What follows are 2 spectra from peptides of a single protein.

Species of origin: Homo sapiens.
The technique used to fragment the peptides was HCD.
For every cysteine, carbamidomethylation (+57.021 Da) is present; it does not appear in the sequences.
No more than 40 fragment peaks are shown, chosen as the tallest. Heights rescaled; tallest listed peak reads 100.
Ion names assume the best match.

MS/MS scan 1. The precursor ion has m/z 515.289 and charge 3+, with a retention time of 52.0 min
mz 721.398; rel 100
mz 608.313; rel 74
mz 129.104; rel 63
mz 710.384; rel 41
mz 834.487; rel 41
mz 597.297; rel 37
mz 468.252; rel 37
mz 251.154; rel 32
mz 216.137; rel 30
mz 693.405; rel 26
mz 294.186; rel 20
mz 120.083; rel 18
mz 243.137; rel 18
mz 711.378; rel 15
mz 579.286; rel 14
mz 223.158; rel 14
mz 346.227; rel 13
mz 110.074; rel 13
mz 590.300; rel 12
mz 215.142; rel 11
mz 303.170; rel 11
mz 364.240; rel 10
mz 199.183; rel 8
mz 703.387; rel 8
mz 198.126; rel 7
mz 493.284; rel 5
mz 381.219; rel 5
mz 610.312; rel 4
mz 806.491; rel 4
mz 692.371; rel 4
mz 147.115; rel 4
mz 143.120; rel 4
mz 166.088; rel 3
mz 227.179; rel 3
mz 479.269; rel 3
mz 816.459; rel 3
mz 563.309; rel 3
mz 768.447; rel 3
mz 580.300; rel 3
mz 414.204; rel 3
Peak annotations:
| m/z | ion |
|---|---|
| 166.088 | y1 |
| 294.186 | y2 |
| 381.219 | y3 |
| 468.252 | y4 |
| 597.297 | y5 |
| 710.384 | y6 |
| 251.154 | b2 |
| 364.240 | b3 |
| 493.284 | b4 |
| 608.313 | b5 |
| 721.398 | b6 |
| 834.487 | b7 |
| 579.286 | y5-H2O |
| 692.371 | y6-H2O |
| 346.227 | b3-H2O |
| 590.300 | b5-H2O |
| 703.387 | b6-H2O |
| 223.158 | a2 |
| 693.405 | a6 |
| 806.491 | a7 |
| 198.126 | internal SK-H2O |
| 199.183 | internal LI-CO |
| 215.142 | internal IE-CO |
| 216.137 | internal SK |
| 227.179 | internal LI |
| 243.137 | internal IE |
| 303.170 | internal SSK |
| 110.074 | Imm-H |
| 120.083 | Imm-F |
Top candidate: HLIEDLIIESSKF (prob. 0.99)

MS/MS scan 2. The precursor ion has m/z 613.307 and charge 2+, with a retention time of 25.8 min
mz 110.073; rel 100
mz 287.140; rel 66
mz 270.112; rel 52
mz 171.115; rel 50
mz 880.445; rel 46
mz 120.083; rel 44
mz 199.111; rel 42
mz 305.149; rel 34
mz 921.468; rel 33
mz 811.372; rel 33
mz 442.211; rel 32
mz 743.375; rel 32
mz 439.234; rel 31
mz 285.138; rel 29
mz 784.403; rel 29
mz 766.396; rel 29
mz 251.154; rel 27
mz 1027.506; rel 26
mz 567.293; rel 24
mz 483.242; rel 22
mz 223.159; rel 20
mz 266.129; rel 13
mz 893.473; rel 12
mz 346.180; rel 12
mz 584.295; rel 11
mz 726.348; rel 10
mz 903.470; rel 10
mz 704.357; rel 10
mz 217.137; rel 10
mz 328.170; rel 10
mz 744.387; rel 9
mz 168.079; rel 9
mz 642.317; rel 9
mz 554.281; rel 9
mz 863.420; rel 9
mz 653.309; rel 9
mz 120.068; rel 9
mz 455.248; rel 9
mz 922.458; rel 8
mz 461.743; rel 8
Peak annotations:
| m/z | ion |
|---|---|
| 120.068 | y1 |
| 305.149 | y3 |
| 442.211 | y4 |
| 642.317 | y6 |
| 743.375 | y7 |
| 880.445 | y8 |
| 1027.506 | y9 |
| 199.111 | b2 |
| 346.180 | b3 |
| 483.242 | b4 |
| 584.295 | b5 |
| 784.403 | b7 |
| 921.468 | b8 |
| 287.140 | y3-H2O |
| 726.348 | y7-NH3 |
| 863.420 | y8-NH3 |
| 554.281 | y10-NH3^2+ |
| 328.170 | b3-H2O |
| 653.309 | b6-H2O |
| 766.396 | b7-H2O |
| 903.470 | b8-H2O |
| 171.115 | a2 |
| 455.248 | a4 |
| 893.473 | a8 |
| 223.159 | internal LH-CO |
| 251.154 | internal LH |
| 266.129 | internal HQ |
| 285.138 | internal FH |
| 439.234 | internal HTSL |
| 110.073 | Imm-H |
| 120.083 | Imm-F |
Top candidate: TPFHTSLHQGT (prob. 0.99)

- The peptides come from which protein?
  Dematin (DMTN, Q08495).

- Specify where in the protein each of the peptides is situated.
  HLIEDLIIESSKF (161-173), TPFHTSLHQGT (274-284).

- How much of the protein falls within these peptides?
  24 of 405 residues; coverage 6%.